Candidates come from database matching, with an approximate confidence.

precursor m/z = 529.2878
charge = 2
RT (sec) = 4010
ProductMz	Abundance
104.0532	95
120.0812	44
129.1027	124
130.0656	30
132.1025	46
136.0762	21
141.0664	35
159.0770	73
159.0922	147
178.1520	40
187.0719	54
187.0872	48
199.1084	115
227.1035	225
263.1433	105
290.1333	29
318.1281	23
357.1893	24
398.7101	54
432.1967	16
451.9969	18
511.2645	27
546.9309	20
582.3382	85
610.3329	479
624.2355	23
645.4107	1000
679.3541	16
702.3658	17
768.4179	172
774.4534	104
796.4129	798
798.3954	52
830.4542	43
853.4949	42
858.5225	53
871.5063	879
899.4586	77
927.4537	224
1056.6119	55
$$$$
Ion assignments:
132.1025	y1 +L
645.4107	y5
774.4534	y6 +E
871.5063	y7 +P
187.0719	b2 +GE
853.4949	y7-H2O
159.0770	a2
199.1084	int EP-CO
227.1035	int EP
120.0812	immonium F
Candidate: GEPEPFLRL, probability 99%
Modifications: none; Elemental formula: C49H76N12O14; Calculated monoisotopic mass: 1056.5604 Da; Bond coverage: 4 of 8; Taxon: Homo sapiens; Measured neutral mass: 1056.561 Da; Residues whose order the peaks leave open: G1-E2, P5-R8

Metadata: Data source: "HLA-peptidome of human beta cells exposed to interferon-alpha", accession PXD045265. Organism of origin: Homo sapiens. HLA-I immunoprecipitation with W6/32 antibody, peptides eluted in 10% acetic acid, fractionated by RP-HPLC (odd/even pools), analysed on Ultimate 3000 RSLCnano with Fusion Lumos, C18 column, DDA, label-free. Sample conditions: strain: ECN90 beta-cell line; material: pancreatic beta cells; treatment: interferon-alpha; fraction: even HPLC fractions pool. The peptides under study were measured in the absence of a protease digestion step.